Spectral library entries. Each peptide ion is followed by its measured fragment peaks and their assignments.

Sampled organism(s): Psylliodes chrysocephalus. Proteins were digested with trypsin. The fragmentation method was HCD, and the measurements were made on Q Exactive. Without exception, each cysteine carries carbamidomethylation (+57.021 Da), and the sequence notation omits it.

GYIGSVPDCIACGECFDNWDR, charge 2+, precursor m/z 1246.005
175.119/10 [y1] 193.098/5 [a2]
204.086/9 221.092/8 [b2]
275.139/6 290.146/5 [y2]
334.176/7 [b3] 344.159/5
373.117/12 [PDC internal] 389.182/9
391.197/8 [b4] 418.209/5
445.246/5 446.203/14
457.246/7 460.220/13 [b5-H2O]
464.216/6 478.229/9 [b5]
485.240/9 514.266/8
531.293/11 532.282/7
542.262/7 549.304/10 [a6]
557.235/6 [PDCIA internal] 559.288/18 [b6-H2O]
577.301/6 [b6] 590.269/18 [y4]
705.292/5 [y5] 957.865/38 [y15++]
1007.386/6 1012.396/11 [y7]
1198.461/18 [y9] 1358.487/19 [y10]
1429.527/31 [y11] 1505.719/5
1542.605/6 [y12] 1702.632/10 [y13]
1914.729/100 [y15] 1915.703/56
ID confidence: 99%